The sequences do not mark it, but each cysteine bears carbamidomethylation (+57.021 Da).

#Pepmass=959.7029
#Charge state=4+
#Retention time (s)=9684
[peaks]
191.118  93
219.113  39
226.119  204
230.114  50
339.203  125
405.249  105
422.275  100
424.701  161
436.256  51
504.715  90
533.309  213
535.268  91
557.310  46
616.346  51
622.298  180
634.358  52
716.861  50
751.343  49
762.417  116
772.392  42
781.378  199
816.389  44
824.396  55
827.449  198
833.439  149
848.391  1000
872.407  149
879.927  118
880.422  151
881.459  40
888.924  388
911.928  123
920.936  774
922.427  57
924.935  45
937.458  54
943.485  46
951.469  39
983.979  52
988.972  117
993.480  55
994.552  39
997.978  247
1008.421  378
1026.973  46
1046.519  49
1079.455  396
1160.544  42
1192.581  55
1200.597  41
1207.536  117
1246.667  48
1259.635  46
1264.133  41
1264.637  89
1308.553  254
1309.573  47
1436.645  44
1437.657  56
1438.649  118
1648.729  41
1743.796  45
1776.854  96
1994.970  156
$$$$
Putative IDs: {"AFPQLGGRPGPEGEGSLESQPPPLQTQACPESSCLR via the M+1 peak": "90%"}
Mods: only the fixed ones
Theoretical neutral mass: 3833.8101 Da
Intensity explained: 71%
Protein: Protein HEXIM1 (HEXIM1, O94992)
Taxon: Homo sapiens
Observed mass: 3834.782 Da (M+1 peak)
Residues the ladder does not order: A1-F2, P3-L5, G6-R8, P9-G13, E14-Q20, P22-L24, S33-R36
Labelled peaks:
- 191.118: a2+
- 219.113: b2+
- 226.119: int(PQ)
- 230.114: int(QT)
- 339.203: int(PQL)
- 405.249: int(PPPL)
- 424.701: y7++
- 436.256: int(PPLQ)
- 504.715: y8++
- 533.309: int(PPPLQ)
- 535.268: y4+
- 557.310: b5+
- 622.298: y5+
- 634.358: int(PPPLQT)
- 716.861: b15-H2O++
- 751.343: y6+
- 827.449: b8+
- 848.391: y7+
- 872.407: y15++
- 911.928: y16-H2O++
- 920.936: y16++
- 924.935: b19-H2O++
- 988.972: b20-H2O++
- 997.978: b20++
- 1008.421: y8+
- 1046.519: b21++
- 1079.455: y9+
- 1207.536: y10+
- 1264.133: b25++
- 1264.637: b13+
- 1308.553: y11+
- 1436.645: y12+
- 1437.657: y12+ iso1
- 1743.796: y15+
- 1994.970: b20+

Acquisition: Source organism: Homo sapiens. Experimental condition: material: cell lysate tryptic digest; method: 1D RP UHPLC-MS/MS, 360 min gradient. The digest was prepared with trypsin. Tandem mass spectra were obtained by HCD.